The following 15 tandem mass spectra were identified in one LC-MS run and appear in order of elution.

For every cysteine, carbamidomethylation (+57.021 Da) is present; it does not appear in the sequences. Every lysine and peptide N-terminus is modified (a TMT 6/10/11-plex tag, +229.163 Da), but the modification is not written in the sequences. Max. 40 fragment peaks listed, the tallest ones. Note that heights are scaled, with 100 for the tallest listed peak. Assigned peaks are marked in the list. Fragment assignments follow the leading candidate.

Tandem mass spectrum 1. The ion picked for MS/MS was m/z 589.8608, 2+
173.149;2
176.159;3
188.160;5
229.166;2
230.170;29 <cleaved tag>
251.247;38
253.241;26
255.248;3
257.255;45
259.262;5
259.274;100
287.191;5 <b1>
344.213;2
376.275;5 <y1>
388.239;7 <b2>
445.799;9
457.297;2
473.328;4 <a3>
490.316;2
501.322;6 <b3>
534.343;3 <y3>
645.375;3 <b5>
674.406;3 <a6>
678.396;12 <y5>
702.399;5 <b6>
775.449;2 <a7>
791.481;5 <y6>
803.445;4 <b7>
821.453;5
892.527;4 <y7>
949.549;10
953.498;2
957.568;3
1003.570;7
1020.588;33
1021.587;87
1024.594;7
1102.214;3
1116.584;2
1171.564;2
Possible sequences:
1. GTLSGGTK, 90%
Formula: C45[13C]8H93N11[15N]2O16
Intensity explained: 20%
Bond coverage: 6 of 7
Residues whose order the peaks leave open: S4-G5

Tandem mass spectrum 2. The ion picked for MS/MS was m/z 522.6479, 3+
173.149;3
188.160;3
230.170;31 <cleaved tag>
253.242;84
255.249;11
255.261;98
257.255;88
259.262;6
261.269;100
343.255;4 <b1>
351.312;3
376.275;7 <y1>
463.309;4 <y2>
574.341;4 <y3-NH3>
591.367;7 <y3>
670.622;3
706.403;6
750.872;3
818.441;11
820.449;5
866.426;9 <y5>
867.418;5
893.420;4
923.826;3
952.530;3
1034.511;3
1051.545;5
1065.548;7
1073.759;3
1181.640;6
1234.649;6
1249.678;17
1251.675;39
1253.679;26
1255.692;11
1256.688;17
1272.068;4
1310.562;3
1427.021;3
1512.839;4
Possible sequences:
1. LKCDQSK, 90%
Formula: C59[13C]12H123N14[15N]3O19S
Intensity explained: 10%
Bond coverage: 5 of 6
Source protein: Uncharacterized protein (MGAL_10B054671, A0A8B6E647)
Residues whose order the peaks leave open: C3-D4

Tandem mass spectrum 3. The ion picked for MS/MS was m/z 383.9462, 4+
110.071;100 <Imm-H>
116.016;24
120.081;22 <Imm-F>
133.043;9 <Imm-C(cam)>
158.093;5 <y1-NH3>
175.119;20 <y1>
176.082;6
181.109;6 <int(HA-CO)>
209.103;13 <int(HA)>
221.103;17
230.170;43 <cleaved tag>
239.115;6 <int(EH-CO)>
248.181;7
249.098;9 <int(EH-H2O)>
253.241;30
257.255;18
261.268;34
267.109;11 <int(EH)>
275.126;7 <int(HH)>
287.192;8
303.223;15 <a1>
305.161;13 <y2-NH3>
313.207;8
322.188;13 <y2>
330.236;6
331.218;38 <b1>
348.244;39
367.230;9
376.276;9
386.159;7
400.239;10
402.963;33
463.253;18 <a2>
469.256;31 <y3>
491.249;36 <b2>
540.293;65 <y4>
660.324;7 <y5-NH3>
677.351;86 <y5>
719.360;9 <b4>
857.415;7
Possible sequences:
1. TCVEHHAFFR, 99%
Formula: C66[13C]4H102N19[15N]O17S
Intensity explained: 68%
Bond coverage: 8 of 9
Source protein: Erythrocyte membrane protein band 4.1 (MGAL_10B088101, A0A8B6FT17)
Residues whose order the peaks leave open: V3-E4

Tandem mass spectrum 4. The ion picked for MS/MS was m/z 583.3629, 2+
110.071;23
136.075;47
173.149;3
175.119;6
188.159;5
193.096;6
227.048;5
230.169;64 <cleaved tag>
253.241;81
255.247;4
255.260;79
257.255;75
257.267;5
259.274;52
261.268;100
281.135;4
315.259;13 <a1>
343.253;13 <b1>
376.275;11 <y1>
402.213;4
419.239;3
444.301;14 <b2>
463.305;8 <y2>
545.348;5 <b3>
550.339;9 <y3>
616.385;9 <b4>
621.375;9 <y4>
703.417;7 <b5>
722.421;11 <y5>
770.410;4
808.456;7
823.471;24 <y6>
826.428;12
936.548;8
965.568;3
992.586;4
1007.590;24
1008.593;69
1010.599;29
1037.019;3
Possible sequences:
1. LTTASSK, 99%
Formula: C45[13C]8H94N10[15N]2O16
Intensity explained: 23%
Bond coverage: 6 of 6
Source protein: ADP-ribosylation factor GTPase-activating protein 1 (MGAL_10B089790, A0A8B6EBP4)
Residues whose order the peaks leave open: none

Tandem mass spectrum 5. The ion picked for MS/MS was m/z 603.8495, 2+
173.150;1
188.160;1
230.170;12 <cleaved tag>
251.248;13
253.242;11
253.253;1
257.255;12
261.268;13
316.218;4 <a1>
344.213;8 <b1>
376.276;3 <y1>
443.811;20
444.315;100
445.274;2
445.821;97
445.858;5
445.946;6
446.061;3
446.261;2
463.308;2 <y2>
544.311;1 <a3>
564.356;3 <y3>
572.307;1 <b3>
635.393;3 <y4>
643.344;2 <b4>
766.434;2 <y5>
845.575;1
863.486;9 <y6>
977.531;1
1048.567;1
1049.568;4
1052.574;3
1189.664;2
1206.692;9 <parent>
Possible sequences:
1. NPMATSK, 90%
Formula: C46[13C]8H93N11[15N]2O15S
Intensity explained: 16%
Bond coverage: 6 of 6
Residues whose order the peaks leave open: none

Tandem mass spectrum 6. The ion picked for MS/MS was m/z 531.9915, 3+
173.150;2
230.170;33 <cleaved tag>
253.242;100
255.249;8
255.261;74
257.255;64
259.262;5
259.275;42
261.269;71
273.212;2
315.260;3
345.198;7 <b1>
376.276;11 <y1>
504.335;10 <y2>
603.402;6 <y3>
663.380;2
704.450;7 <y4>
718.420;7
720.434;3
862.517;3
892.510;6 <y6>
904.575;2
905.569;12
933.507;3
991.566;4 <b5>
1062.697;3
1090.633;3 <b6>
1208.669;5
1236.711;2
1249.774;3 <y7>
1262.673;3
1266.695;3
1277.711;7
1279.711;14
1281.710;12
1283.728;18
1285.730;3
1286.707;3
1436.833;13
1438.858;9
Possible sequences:
1. DKGMTVQK, 90%
Formula: C61[13C]12H127N14[15N]3O19S
Intensity explained: 15%
Bond coverage: 6 of 7
Residues whose order the peaks leave open: G3-M4

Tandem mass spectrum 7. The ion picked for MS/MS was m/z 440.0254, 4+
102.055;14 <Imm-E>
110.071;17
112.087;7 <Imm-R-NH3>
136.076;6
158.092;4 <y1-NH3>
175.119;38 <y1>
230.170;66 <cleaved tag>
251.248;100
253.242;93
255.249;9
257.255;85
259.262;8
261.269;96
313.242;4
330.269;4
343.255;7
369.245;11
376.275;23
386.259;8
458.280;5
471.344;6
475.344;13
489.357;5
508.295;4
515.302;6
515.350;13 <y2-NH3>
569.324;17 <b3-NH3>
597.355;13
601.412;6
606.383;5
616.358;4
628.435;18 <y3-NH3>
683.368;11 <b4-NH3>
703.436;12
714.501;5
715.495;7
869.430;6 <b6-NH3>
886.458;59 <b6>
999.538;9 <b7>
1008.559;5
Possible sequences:
1. RAENADLLLKR, 90%
Formula: C71[13C]8H139N21[15N]2O21
Intensity explained: 32%
Bond coverage: 3 of 10
Source protein: Poly [ADP-ribose] polymerase (MGAL_10B032600, A0A8B6CYA7)
Residues whose order the peaks leave open: R1-D6, L8-K10

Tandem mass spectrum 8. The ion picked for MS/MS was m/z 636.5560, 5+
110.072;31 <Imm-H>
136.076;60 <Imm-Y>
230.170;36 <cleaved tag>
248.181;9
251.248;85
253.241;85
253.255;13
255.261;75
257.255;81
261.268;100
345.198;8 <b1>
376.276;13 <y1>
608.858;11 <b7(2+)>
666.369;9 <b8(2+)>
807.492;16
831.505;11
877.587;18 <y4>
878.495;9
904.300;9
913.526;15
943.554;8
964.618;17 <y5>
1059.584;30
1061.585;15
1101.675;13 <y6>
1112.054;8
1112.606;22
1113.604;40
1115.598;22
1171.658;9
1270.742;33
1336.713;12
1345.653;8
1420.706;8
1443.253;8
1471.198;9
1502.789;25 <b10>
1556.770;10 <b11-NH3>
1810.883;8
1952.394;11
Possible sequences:
1. DKQGSELDGNALYLDHSGSKK, 90%
Formula: C127[13C]16H232N32[15N]4O44
Intensity explained: 25%
Bond coverage: 8 of 20
Source protein: Nucleolin (MGAL_10B047439, A0A8B6EPX2)
Residues whose order the peaks leave open: K2-L7, G9-N10, A11-D15, G18-K20

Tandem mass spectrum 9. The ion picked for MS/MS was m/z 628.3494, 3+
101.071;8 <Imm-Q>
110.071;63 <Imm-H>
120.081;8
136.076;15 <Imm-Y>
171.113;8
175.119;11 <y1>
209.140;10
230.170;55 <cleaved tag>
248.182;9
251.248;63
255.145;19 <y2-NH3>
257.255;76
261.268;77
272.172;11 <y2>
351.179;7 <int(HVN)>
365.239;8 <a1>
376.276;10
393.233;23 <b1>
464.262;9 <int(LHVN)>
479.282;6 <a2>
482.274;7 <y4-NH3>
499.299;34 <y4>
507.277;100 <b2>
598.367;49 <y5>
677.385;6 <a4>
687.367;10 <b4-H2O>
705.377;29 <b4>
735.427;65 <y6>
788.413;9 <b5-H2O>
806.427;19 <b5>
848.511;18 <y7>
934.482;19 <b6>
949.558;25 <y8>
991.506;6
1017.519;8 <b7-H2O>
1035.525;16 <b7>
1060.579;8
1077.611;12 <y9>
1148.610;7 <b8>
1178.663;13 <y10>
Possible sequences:
1. YNPTTQTLHVNLPR, 99%
Formula: C81[13C]4H136N23[15N]O24
Intensity explained: 71%
Bond coverage: 11 of 13
Source protein: HECT-type E3 ubiquitin transferase (MGAL_10B066880, A0A8B6G1D3)
Residues whose order the peaks leave open: P3-T4, N11-L12

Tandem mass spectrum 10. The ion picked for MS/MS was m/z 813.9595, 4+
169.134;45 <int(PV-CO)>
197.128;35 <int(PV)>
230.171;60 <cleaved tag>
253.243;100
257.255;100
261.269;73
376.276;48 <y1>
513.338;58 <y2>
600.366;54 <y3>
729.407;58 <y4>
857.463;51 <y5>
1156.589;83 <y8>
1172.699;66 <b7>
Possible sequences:
1. KLGSDNVISNSPVLTINNAQESHK, 90%
Formula: C132[13C]12H241N36[15N]3O45
Intensity explained: 67%
Bond coverage: 7 of 23
Residues whose order the peaks leave open: K1-V7, I8-I16, N17-A19

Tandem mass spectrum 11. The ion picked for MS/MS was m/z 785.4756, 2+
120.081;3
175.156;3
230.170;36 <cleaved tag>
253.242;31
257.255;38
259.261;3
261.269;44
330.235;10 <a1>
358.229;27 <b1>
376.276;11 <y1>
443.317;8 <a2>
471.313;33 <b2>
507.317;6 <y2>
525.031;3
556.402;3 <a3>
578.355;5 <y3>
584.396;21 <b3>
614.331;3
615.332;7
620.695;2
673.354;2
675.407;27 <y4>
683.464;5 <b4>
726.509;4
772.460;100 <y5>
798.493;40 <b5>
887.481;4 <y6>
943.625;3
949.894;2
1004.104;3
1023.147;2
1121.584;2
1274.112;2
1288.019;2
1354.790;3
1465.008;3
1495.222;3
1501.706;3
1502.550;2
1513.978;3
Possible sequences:
1. QLIVDPPAMK, 99%
Formula: C66[13C]8H126N14[15N]2O18S
Intensity explained: 66%
Bond coverage: 9 of 9
Residues whose order the peaks leave open: none

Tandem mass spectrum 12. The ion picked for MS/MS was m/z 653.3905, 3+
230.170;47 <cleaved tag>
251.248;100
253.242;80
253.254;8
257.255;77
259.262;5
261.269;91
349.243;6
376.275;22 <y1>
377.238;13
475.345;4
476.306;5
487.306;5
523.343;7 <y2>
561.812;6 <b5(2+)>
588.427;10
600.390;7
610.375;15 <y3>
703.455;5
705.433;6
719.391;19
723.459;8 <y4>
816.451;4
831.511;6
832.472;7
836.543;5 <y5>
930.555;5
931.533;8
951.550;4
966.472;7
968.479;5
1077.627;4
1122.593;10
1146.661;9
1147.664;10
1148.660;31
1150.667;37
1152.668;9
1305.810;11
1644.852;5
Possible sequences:
1. KYEQDLLSFK, 90%
Formula: C83[13C]12H151N16[15N]3O24
Intensity explained: 15%
Bond coverage: 5 of 9
Source protein: FHA domain-containing protein (MGAL_10B009428, A0A8B6FS94)
Residues whose order the peaks leave open: K1-D5
Probable second peptide in the scan: FVQDLVK, charge 2, m/z 653.91; its peaks: 475.345 = y2; 476.306 = b2; 588.427 = y3; 703.455 = y4; 719.391 = b4; 831.511 = y5; 832.472 = b5

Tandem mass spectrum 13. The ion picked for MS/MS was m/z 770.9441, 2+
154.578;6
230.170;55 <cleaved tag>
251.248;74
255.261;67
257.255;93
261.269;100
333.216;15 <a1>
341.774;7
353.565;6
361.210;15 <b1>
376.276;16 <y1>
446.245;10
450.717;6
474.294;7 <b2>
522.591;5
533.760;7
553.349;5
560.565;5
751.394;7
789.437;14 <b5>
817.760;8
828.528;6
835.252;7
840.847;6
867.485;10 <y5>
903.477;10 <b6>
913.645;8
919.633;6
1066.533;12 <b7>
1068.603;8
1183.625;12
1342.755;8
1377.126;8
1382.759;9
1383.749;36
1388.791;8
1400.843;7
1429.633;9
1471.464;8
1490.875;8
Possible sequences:
1. MISLDNYVK, 90%
Formula: C64[13C]8H119N13[15N]2O19S
Intensity explained: 22%
Bond coverage: 7 of 8
Residues whose order the peaks leave open: S3-L4

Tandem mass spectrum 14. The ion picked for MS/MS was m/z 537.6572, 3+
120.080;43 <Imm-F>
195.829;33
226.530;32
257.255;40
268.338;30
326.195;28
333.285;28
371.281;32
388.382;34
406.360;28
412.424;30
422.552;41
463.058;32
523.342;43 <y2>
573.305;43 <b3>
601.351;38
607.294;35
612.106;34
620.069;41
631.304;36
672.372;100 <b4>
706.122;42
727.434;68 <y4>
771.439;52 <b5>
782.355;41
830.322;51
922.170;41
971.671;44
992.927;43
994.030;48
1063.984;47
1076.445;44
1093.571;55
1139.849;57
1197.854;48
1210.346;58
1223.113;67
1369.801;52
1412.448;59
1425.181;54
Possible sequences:
1. DEVVVIGFFK, 99%
Formula: C72[13C]8H125N13[15N]2O19
Intensity explained: 20%
Bond coverage: 5 of 9
Residues whose order the peaks leave open: D1-V3, G7-F8, F9-K10

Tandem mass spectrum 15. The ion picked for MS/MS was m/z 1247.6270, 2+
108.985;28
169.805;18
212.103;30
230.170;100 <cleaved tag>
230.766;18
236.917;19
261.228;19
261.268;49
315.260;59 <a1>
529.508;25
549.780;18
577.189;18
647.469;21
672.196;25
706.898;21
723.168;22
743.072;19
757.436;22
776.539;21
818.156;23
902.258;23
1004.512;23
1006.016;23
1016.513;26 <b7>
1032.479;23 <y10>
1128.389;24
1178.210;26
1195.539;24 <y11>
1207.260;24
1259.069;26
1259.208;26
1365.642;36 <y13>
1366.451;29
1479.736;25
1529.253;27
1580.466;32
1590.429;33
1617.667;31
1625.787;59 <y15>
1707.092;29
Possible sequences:
1. IPNEADFLAVYSTSAGYGSFR, 90%
Formula: C111[13C]4H169N26[15N]O35
Intensity explained: 29%
Bond coverage: 5 of 20
Source protein: Caspase 3/7-2 (F2XEX0)
Residues whose order the peaks leave open: I1-D6, A9-V10, S12-R21

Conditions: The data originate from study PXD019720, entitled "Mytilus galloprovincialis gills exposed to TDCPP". Sample species: Mytilus galloprovincialis. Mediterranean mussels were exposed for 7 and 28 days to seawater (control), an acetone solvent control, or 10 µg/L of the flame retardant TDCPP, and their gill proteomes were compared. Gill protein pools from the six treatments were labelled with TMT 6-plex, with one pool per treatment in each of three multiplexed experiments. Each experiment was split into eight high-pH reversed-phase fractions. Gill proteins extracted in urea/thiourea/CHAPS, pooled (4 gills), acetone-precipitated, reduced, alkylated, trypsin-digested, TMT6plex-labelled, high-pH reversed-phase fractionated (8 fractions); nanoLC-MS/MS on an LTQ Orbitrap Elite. The sample: run type: fraction series; material: gills; mixed conditions: control, solvent control (acetone) and TDCPP 10 µg/L at 7 and 28 days; extract: high pH reversed-phase peptide fraction; fraction: fraction 6. Protein digestion was performed with trypsin. Instrument of acquisition: LTQ Orbitrap Elite.